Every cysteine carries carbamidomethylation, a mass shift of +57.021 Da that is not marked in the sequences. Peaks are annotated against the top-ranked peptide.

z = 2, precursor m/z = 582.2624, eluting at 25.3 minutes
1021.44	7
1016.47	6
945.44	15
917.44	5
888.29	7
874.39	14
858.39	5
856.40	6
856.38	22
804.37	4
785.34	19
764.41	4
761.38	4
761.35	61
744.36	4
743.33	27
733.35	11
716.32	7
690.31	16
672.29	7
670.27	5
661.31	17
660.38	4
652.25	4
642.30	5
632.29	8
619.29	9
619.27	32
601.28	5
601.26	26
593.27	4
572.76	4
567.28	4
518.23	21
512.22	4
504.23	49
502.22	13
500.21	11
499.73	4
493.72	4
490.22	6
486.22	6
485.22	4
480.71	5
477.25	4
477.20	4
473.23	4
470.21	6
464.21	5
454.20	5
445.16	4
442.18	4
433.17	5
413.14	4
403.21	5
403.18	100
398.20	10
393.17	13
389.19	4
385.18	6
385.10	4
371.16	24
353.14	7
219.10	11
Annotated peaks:
y4: 403.18
y5: 504.23
y10: 1021.44
b5: 398.20
b8: 761.35
b9: 858.39
b10: 945.44
b11: 1016.47
y4-H2O: 385.18
y5-H2O: 486.22
b8-H2O: 743.33
a8: 733.35
a10: 917.44
PASD internal: 371.16
PASDFT internal: 619.27
Peptide call: AAPASDFTPSAE - very strong, 99%
Bonds covered: 7 of 11 | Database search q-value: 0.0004 | Source protein: Aminopeptidase (CCNA_02933, A0A0H3CBT6) | Protein positions: 43-54 | Species: Caulobacter vibrioides | Precursor neutral mass: 1162.510 Da | Specificity: one end was not made by the enzyme

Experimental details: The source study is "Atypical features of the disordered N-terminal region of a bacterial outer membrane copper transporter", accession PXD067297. Sample origin: Caulobacter vibrioides NA1000. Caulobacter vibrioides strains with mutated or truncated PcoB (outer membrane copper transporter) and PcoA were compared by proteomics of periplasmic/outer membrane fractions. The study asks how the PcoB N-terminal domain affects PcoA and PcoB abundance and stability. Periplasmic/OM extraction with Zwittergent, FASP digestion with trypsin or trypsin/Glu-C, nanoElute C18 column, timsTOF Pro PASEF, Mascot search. Recorded for this sample: strain: NA1000; medium: PYE. Digestion protease: trypsin. The measurements were made on timsTOF Pro.